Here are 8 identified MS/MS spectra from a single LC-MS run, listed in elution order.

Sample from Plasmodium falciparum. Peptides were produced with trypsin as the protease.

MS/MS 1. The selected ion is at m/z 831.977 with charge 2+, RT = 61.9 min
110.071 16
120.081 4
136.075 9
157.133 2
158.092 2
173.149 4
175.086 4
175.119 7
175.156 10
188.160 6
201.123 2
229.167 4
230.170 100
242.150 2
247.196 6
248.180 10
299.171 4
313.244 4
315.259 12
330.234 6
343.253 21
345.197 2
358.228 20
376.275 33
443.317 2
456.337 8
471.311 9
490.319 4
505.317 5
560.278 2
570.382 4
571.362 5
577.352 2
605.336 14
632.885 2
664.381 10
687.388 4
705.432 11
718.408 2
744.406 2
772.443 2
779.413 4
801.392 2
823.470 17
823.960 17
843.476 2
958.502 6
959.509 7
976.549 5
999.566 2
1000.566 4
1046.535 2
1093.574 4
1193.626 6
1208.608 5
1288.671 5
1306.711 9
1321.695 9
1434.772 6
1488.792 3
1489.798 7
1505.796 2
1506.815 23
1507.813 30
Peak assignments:
y1+: 376.275
y2+: 505.317
y4+: 705.432
y7+: 976.549
b1+: 358.228
b2+: 471.311
b4+: 687.388
b5+: 744.406
b6+: 843.476
b7+: 958.502
y10-NH3+: 1288.671
a1+: 330.234
a2+: 443.317
intact tag: 230.170
b7+ M+1: 959.509
Likeliest peptide: (+229.16)-QLSEGVDSIEK(+229.16)
ID confidence: fairly high
PTMs: a TMT 6/10/11-plex tag on the N-terminus and a TMT 6/10/11-plex tag on K11
Share of listed intensity explained: 39%

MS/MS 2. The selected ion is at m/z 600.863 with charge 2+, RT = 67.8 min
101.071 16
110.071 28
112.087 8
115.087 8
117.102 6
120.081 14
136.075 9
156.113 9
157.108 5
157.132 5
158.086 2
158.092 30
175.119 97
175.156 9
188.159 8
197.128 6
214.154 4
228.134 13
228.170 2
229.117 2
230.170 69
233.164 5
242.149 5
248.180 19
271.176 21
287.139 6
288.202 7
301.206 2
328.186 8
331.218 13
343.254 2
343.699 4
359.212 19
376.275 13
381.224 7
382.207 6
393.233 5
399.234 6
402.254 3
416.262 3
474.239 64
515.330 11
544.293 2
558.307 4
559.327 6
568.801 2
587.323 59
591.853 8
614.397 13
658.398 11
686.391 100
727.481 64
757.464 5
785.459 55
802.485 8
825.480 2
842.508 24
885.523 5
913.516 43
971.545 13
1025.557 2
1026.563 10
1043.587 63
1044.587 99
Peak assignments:
y1+: 175.119
y2+: 288.202
y3+: 416.262
y4+: 515.330
y5+: 614.397
y6+: 727.481
y7+: 842.508
b1+: 359.212
b2+: 474.239
b3+: 587.323
b4+: 686.391
b5+: 785.459
b6+: 913.516
y1-H2O+: 157.108
y1-NH3+: 158.092
y2-NH3+: 271.176
y3-NH3+: 399.234
y7-NH3+: 825.480
a1+: 331.218
a3+: 559.327
a4+: 658.398
a5+: 757.464
a6+: 885.523
p-H2O++: 591.853
int. QI-CO: 214.154
int. VQ: 228.134
int. DL: 229.117
int. QI: 242.149
int. DLV: 328.186
imm. Q: 101.071
imm. R-NH3: 112.087
intact tag: 230.170
Likeliest peptide: (+229.16)-EDLVVQIR
ID confidence: high
PTMs: a TMT 6/10/11-plex tag on the N-terminus
Share of listed intensity explained: 68%

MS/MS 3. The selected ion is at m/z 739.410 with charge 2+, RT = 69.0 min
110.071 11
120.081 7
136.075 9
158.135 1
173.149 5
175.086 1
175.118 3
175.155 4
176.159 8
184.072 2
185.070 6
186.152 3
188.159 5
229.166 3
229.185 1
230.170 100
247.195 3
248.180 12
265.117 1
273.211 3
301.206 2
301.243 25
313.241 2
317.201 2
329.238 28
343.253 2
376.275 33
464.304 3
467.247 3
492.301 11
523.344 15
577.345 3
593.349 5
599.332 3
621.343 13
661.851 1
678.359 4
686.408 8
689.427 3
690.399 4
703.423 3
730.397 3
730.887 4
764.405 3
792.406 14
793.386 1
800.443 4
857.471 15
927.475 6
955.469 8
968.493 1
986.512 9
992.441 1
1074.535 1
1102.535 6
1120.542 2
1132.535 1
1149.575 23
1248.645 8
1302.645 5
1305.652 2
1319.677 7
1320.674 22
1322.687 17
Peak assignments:
y1+: 376.275
y2+: 523.344
y3+: 686.408
y4+: 800.443
y5+: 857.471
y6+: 986.512
y7+: 1149.575
b1+: 329.238
b2+: 492.301
b3+: 621.343
b4+: 678.359
b5+: 792.406
b6+: 955.469
b7+: 1102.535
y6-H2O+: 968.493
a1+: 301.243
a2+: 464.304
a3+: 593.349
a6+: 927.475
p-H2O++: 730.397
p-NH3++: 730.887
imm. F: 120.081
imm. Y: 136.075
intact tag: 230.170
Likeliest peptide: (+229.16)-VYEGNYFK(+229.16)
ID confidence: high
PTMs: a TMT 6/10/11-plex tag on the N-terminus and a TMT 6/10/11-plex tag on K8
Share of listed intensity explained: 68%

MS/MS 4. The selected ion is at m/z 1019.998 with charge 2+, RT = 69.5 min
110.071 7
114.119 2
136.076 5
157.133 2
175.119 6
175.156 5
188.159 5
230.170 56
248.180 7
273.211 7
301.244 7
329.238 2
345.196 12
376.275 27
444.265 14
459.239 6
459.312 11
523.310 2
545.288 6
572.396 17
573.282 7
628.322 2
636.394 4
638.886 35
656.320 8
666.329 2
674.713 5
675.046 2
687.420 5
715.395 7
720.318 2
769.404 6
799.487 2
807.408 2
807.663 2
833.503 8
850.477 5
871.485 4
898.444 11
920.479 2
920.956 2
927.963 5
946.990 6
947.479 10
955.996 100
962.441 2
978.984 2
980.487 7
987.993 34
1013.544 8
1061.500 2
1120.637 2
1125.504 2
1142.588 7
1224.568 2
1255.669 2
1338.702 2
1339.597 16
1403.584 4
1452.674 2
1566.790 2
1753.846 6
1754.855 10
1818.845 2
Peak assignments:
y1+: 376.275
y2+: 523.310
y3+: 636.394
b1+: 345.196
b2+: 459.239
b3+: 573.282
b4+: 720.318
b6+: 962.441
b7+: 1125.504
b9+: 1403.584
y2-CH4SO+: 459.312
y3-CH4SO+: 572.396
y4-CH4SO+: 687.420
y6-CH4SO+: 1013.544
y7-CH4SO+: 1142.588
y8-CH4SO+: 1255.669
b4-CH4SO+: 656.320
b5-CH4SO+: 769.404
b6-CH4SO+: 898.444
b8-CH4SO+: 1224.568
b9-CH4SO+: 1339.597
b10-CH4SO+: 1452.674
a3+: 545.288
p-CH4SO++: 987.993
imm. Y: 136.076
intact tag: 230.170
Likeliest peptide: (+229.16)-DNNM(+15.99)IEYYDLM(+15.99)K(+229.16)
ID confidence: fairly high
PTMs: a TMT 6/10/11-plex tag on the N-terminus, oxidation on M4, oxidation on M11 and a TMT 6/10/11-plex tag on K12
Share of listed intensity explained: 47%

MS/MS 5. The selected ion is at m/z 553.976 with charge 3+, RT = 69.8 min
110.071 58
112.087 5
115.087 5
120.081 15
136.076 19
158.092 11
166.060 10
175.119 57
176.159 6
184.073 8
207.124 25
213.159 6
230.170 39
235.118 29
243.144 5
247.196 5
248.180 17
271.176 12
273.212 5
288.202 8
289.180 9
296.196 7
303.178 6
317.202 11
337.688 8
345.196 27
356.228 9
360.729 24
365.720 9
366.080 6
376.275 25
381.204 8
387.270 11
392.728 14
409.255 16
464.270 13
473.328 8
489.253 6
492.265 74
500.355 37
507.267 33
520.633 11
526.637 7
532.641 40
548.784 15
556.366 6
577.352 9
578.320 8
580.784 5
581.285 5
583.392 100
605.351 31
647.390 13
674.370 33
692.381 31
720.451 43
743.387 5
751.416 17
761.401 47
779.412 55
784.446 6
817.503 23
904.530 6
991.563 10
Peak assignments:
y1+: 175.119
y2+: 288.202
y3+: 387.270
y4+: 500.355
y5+: 647.390
y6+: 784.446
y6++: 392.728
b1+: 345.196
b2+: 492.265
b3+: 605.351
b4+: 692.381
b5+: 779.412
b7++: 507.267
b8++: 580.784
y1-NH3+: 158.092
y2-NH3+: 271.176
y5-CH4SO+: 583.392
y6-CH4SO+: 720.451
y6-CH4SO++: 360.729
y7-CH4SO+: 817.503
y8-CH4SO+: 904.530
y9-CH4SO+: 991.563
b4-H2O+: 674.370
b5-H2O+: 761.401
a1+: 317.202
a2+: 464.270
a3+: 577.352
a5+: 751.416
p-CH4SO+++: 532.641
int. PH-CO: 207.124
int. IV: 213.159
int. PH: 235.118
imm. H: 110.071
imm. R-NH3: 112.087
imm. F: 120.081
intact tag: 230.170
b8++ M+1: 581.285
Likeliest peptide: (+229.16)-DFISSPHM(+15.99)IVIR
ID confidence: high
PTMs: a TMT 6/10/11-plex tag on the N-terminus and oxidation on M8
Share of listed intensity explained: 80%

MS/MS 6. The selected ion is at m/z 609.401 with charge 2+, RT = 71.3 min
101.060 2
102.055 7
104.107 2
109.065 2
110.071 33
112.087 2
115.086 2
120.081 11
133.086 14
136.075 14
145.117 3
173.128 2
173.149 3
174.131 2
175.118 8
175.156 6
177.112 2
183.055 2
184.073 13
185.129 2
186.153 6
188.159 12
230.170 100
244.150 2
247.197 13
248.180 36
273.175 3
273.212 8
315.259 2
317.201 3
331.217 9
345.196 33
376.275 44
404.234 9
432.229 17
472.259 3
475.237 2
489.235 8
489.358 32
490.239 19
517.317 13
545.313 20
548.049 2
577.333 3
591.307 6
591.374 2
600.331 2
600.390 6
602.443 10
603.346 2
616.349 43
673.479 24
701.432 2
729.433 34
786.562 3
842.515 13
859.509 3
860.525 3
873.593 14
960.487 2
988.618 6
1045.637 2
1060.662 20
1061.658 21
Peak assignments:
y1+: 376.275
y2+: 489.358
y3+: 602.443
y4+: 673.479
y5+: 786.562
y6+: 873.593
b1+: 345.196
b2+: 432.229
b3+: 545.313
b4+: 616.349
b5+: 729.433
b6+: 842.515
a1+: 317.201
a2+: 404.234
a3+: 517.317
p-H2O++: 600.390
int. IA: 185.129
intact tag: 230.170
Likeliest peptide: (+229.16)-DSIAIIK(+229.16)
ID confidence: high
PTMs: a TMT 6/10/11-plex tag on the N-terminus and a TMT 6/10/11-plex tag on K7
Share of listed intensity explained: 56%

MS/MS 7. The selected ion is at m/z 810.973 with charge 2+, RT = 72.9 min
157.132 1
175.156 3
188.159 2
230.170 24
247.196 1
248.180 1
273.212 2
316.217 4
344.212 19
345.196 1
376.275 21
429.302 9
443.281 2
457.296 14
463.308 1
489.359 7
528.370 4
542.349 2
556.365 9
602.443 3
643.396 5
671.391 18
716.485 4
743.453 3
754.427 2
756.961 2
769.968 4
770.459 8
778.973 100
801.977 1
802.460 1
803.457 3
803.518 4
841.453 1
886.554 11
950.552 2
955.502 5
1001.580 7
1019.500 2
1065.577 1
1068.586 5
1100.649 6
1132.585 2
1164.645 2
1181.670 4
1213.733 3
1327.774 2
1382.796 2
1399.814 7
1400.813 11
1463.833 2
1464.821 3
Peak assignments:
y1+: 376.275
y2+: 489.359
y3+: 602.443
y4+: 716.485
y5+: 803.518
y6+: 950.552
y7+: 1065.577
y8+: 1164.645
b1+: 344.212
b2+: 457.296
b3+: 556.365
b4+: 671.391
b7+: 1019.500
b8+: 1132.585
y6-CH4SO+: 886.554
y7-CH4SO+: 1001.580
y8-CH4SO+: 1100.649
y9-CH4SO+: 1213.733
b5-CH4SO+: 754.427
b7-CH4SO+: 955.502
b8-CH4SO+: 1068.586
b9-CH4SO+: 1181.670
a1+: 316.217
a2+: 429.302
a3+: 528.370
a4+: 643.396
p-CH4SO++: 778.973
p-NH3++: 802.460
intact tag: 230.170
Likeliest peptide: (+229.16)-NIVDM(+15.99)SNLIK(+229.16)
ID confidence: high
PTMs: a TMT 6/10/11-plex tag on the N-terminus, oxidation on M5 and a TMT 6/10/11-plex tag on K10
Share of listed intensity explained: 82%

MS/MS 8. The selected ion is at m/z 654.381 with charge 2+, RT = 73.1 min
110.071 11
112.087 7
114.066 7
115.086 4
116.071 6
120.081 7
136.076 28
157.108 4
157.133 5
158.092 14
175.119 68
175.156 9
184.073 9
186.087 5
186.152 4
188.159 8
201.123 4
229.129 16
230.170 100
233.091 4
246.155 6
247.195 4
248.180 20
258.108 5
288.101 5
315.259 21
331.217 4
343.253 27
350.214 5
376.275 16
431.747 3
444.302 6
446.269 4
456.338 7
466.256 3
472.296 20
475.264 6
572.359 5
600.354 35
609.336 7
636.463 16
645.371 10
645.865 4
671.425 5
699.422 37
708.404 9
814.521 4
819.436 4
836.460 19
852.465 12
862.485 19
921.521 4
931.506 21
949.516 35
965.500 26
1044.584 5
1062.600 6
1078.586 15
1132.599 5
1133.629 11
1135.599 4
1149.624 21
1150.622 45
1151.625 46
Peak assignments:
y1+: 175.119
y2+: 246.155
y4+: 446.269
y5+: 609.336
y6+: 708.404
y7+: 836.460
y8+: 965.500
b1+: 343.253
b2+: 472.296
b3+: 600.354
b4+: 699.422
b5+: 862.485
b6+: 949.516
b7+: 1062.600
b8+: 1133.629
y1-H2O+: 157.108
y1-NH3+: 158.092
y2-NH3+: 229.129
y7-NH3+: 819.436
b6-H2O+: 931.506
b7-H2O+: 1044.584
a1+: 315.259
a2+: 444.302
a3+: 572.359
a4+: 671.425
a6+: 921.521
p-H2O++: 645.371
p-NH3++: 645.865
int. SI: 201.123
int. EQ: 258.108
imm. R-NH3: 112.087
imm. Y: 136.076
intact tag: 230.170
Likeliest peptide: (+229.16)-LEQVYSIAR
ID confidence: high
PTMs: a TMT 6/10/11-plex tag on the N-terminus
Share of listed intensity explained: 65%